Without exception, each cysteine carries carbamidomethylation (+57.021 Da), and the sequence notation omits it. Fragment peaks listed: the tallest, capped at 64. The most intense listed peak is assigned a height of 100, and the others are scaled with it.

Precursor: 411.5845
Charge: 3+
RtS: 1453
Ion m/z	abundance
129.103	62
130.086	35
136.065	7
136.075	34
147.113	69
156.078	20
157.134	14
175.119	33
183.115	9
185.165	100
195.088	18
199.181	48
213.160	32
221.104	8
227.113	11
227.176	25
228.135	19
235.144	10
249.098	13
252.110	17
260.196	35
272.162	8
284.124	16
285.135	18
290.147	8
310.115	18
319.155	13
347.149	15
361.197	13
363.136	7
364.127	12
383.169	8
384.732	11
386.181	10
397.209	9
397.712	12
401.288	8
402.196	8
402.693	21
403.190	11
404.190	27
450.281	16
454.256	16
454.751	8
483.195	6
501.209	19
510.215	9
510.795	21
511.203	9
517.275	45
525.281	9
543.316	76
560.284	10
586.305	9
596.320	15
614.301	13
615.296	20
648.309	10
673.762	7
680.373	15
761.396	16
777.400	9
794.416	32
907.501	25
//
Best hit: VIILNHPGEIK (confidence 0.99)
PTMs: none
Intensity explained: 44%
Measured neutral mass: 1231.732 Da
Specificity: one end was not made by the enzyme
Fragment assignments:
129.103 → y1-H2O+
130.086 → y1-NH3+
147.113 → y1+
185.165 → a2+
213.160 → b2+
260.196 → y2+
272.162 → y5++
284.124 → int(PGE)
397.209 → int(PGEI)
397.712 → y7++
454.256 → y8++
510.795 → y9++
543.316 → y5+
680.373 → y6+
794.416 → y7+
907.501 → y8+

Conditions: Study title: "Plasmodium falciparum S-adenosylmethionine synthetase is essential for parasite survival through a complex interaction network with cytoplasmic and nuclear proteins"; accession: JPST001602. Recorded for this sample: organism: Plasmodium falciparum; strain: NF54; extract: streptavidin pull-down of biotinylated proteins; method: nanoLC-MS/MS Orbitrap Exploris 480 DDA positive mode. Peptides were generated by digestion with trypsin. The fragmentation method was HCD.